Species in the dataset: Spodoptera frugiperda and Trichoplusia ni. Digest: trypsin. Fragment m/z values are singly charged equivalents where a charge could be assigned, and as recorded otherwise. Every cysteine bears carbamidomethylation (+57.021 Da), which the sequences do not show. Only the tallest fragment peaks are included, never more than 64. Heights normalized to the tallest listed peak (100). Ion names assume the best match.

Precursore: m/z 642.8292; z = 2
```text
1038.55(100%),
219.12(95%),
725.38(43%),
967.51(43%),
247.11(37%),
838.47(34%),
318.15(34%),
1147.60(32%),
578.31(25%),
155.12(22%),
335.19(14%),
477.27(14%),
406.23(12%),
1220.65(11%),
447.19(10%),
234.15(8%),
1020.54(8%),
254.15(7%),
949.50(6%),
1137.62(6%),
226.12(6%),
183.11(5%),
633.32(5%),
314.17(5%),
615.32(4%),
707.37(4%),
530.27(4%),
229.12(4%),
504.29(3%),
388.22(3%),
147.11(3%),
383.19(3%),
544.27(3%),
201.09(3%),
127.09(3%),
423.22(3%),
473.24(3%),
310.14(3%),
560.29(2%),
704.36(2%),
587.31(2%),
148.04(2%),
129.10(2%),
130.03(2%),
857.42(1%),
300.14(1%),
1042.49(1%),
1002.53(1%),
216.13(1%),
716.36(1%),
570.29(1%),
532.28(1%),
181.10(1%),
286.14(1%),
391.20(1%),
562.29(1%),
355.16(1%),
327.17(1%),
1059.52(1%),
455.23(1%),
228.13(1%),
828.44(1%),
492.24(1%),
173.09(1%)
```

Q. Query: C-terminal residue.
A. K, that is, lysine.

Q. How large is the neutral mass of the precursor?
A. Multiplying (m/z − 1.00728) by 2 gives a neutral mass of 1283.644 Da.

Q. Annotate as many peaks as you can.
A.
- y1 +K, 147.11
- y2 +S, 234.15
- y3 +T, 335.19
- y4 +A, 406.23
- y5 +A, 477.27
- y6 +T, 578.31
- y7 +F, 725.38
- y8 +L, 838.47
- y9 +E, 967.51
- y10 +A, 1038.55
- y11 +V, 1137.62
- b2 +M(+15.99)V, 247.11
- b3 +A, 318.15
- b4 +E, 447.19
- y1-18, 129.10
- y2-18, 216.13
- y4-18, 388.22
- y7-18, 707.37
- y9-18, 949.50
- y10-18, 1020.54
- b2-64, 183.11
- b3-64, 254.15
- b3-18, 300.14
- b4-64, 383.19
- a2, 219.12
- int(TA), 173.09
- int(AE), 201.09
- int(AEL), 314.17
- int(FTAA), 391.20

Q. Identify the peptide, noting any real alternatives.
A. M(+15.99)VAELFTAATSK
Match confidence: very high, 99%
Next best: none found

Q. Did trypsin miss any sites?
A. There are none.